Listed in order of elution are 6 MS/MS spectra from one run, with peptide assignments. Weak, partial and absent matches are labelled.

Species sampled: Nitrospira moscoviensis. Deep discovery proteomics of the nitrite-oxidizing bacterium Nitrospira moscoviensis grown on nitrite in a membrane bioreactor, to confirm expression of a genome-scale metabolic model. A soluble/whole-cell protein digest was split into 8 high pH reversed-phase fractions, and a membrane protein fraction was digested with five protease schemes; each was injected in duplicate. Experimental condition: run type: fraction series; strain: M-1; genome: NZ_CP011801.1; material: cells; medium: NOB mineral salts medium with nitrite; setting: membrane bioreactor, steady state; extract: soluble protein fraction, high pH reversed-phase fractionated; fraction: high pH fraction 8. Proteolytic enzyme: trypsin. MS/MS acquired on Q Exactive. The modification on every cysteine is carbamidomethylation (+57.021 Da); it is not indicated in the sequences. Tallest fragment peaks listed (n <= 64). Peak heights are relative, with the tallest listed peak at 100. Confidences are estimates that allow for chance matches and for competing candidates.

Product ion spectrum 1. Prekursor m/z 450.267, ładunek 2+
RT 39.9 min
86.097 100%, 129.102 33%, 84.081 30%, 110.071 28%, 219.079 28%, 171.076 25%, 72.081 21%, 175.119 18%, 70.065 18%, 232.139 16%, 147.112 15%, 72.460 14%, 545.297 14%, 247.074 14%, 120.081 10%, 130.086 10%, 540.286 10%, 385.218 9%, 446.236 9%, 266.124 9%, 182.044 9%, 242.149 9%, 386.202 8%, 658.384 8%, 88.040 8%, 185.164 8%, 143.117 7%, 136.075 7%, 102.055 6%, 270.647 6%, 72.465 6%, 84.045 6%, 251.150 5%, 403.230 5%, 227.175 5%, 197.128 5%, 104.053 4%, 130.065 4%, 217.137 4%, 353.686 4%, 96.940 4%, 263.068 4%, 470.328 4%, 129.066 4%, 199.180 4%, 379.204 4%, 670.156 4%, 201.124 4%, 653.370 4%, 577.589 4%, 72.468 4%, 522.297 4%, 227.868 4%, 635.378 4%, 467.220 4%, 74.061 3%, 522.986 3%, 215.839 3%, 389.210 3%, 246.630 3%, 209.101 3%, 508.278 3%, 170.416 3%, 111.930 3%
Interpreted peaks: {"y1": 175.119, "y2": 232.139, "y4": 446.236, "y5": 545.297, "y6": 658.384, "b2": 129.066, "b3": 242.149, "V immonium": 72.081, "L/I immonium": 86.097, "D immonium": 88.040}
Rank 1: AGLLVVDGR
Chance of being right: 0.80

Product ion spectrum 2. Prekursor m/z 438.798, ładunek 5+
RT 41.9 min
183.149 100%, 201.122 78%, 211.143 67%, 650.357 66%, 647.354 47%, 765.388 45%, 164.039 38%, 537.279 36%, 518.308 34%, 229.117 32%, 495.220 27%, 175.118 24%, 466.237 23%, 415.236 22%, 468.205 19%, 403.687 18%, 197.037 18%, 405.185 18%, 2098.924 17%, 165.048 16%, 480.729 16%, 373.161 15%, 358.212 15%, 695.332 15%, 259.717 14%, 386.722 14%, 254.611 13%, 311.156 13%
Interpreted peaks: nothing assigned
Rank 1: unassigned

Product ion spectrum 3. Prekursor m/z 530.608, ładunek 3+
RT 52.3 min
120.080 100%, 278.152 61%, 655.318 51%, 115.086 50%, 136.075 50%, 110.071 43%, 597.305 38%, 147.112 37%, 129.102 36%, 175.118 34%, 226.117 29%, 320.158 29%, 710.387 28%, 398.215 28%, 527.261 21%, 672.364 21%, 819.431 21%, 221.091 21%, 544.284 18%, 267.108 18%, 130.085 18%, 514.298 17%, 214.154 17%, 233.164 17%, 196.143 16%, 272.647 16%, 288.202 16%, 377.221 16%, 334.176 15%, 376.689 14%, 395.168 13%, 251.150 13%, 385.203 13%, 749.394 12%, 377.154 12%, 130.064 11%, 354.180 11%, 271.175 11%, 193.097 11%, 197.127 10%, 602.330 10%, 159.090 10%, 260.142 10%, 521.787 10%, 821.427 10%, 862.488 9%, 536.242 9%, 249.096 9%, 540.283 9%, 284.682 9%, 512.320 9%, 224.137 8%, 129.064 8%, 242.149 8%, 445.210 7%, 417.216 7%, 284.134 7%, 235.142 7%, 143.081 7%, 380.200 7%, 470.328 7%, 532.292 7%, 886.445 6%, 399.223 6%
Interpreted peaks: {"y1": 147.112, "y2": 278.152, "y3": 377.221, "y4": 540.283, "y5": 597.305, "y6": 710.387, "b3": 398.215, "b4": 527.261, "b5": 655.318, "b6^2": 376.689, "y1-H2O": 129.102, "y1-NH3": 130.085, "y2-H2O": 260.142, "y7-NH3": 821.427, "a2": 233.164, "internal GY-CO": 193.097, "internal QL-CO": 214.154, "internal GY": 221.091, "internal QP": 226.117, "internal QL": 242.149, "internal HE-H2O": 249.096, "internal LH": 251.150, "internal HE": 267.108, "internal GYV": 320.158, "internal LGY": 334.176, "internal HEQ-H2O": 377.154, "internal HEQ": 395.168, "H immonium": 110.071, "F immonium": 120.080, "Y immonium": 136.075}
Rank 1: FLHEQPQLGYVMK
Chance of being right: 0.99
Source protein: Glycosyltransferase 2-like domain-containing protein (NITMOv2_3506, A0A0K2GG16)
Taxon: Nitrospira moscoviensis

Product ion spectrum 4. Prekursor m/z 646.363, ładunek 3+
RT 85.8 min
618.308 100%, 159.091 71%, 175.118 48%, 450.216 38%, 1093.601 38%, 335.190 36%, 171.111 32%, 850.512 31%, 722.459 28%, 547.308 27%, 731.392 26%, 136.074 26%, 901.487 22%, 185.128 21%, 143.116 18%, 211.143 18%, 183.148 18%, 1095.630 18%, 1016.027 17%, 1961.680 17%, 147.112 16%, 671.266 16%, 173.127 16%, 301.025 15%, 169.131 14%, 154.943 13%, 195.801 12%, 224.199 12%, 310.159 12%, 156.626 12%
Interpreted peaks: nothing assigned
Rank 1: no reliable match

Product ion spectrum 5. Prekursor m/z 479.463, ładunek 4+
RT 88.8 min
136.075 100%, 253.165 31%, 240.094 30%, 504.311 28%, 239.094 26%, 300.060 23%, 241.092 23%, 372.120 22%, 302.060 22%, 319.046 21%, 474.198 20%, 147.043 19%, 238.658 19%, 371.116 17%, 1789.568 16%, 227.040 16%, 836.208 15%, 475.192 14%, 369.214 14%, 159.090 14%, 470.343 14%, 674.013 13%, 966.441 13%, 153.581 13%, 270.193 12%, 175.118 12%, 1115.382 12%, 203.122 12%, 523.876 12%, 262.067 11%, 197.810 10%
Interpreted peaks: nothing assigned
Rank 1: unassigned

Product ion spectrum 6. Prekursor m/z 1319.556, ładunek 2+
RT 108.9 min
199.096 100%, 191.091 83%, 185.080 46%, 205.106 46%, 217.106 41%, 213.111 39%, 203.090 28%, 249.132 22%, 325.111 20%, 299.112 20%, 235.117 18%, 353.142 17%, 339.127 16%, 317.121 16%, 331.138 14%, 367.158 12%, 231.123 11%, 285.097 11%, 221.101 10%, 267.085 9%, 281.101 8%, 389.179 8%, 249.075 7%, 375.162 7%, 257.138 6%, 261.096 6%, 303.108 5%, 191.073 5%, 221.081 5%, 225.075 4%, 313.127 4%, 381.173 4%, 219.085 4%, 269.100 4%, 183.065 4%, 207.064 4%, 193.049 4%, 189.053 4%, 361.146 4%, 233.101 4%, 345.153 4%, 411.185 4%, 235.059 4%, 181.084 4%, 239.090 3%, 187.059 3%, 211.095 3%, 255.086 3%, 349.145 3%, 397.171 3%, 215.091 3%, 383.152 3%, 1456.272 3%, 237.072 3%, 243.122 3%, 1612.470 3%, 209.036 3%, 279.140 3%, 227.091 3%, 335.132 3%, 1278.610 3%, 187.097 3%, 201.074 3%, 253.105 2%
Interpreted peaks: nothing assigned
Rank 1: none found